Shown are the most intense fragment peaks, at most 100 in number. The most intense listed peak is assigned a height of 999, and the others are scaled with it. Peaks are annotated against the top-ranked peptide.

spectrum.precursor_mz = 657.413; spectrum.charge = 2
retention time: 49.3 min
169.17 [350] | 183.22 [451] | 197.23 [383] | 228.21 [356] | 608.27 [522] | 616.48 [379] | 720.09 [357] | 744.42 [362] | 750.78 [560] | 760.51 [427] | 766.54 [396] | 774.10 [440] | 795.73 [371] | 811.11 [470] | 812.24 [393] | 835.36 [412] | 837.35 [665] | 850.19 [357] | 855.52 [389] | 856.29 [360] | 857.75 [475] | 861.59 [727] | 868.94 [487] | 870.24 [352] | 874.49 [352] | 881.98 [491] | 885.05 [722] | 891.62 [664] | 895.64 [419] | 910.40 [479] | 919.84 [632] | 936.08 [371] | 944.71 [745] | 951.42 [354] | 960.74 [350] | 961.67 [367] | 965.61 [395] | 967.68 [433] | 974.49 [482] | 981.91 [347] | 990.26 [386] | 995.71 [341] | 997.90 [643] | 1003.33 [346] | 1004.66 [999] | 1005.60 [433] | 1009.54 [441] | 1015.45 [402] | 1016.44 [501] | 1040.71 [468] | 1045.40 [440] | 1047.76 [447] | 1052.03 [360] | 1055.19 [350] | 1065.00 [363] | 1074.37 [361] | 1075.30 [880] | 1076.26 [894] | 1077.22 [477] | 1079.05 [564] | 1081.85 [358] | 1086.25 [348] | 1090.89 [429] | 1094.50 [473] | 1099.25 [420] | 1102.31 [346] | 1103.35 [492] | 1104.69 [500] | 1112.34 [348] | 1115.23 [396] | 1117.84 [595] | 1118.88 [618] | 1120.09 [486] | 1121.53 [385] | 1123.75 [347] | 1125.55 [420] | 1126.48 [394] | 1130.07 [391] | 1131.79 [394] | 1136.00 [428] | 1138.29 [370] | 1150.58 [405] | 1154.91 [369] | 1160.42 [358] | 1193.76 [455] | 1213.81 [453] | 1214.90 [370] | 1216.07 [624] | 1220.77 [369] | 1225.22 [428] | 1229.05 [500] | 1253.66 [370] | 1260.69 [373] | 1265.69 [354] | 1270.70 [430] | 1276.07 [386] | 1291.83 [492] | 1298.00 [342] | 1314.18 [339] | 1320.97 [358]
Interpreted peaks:
* 616.48 = y6
* 744.42 = y7 +Q
* 857.75 = y8 +I
* 1004.66 = y9 +F
* 1117.84 = y10 +L
* 197.23 = b2 +VP
* 169.17 = a2
* 1005.60 = y9 isotope
Match: VPLFIQVGSLIK
Match confidence: probable, 90%
Modifications: none
Calculated mass: 1312.8119 Da
Matched intensity: 9%
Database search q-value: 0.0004
Source protein: Elongation factor P (efp, P57133)
Protein positions: 165-176
Order not fixed by the main ion series: V1-P2, V7-K12

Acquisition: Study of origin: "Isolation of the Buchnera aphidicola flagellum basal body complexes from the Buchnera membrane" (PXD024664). The biological material was derived from Buchnera aphidicola str. APS (Acyrthosiphon pisum). Tests a procedure to isolate flagellum basal body complexes from the membrane of the aphid endosymbiont Buchnera aphidicola. Samples were taken at five successive purification steps (lysate, pH 10, first spin, third spin, final pellet) and analysed by proteomics to follow the enrichment of flagellum-related proteins. The sample: strain: APS (symbiont of Acyrthosiphon pisum); material: Buchnera cells isolated from pea aphids; host: Acyrthosiphon pisum line LSR1, 4th instar. Proteins were digested with trypsin. Spectra from Orbitrap Fusion. Fragments were measured at unit resolution, so match them within 0.5 m/z.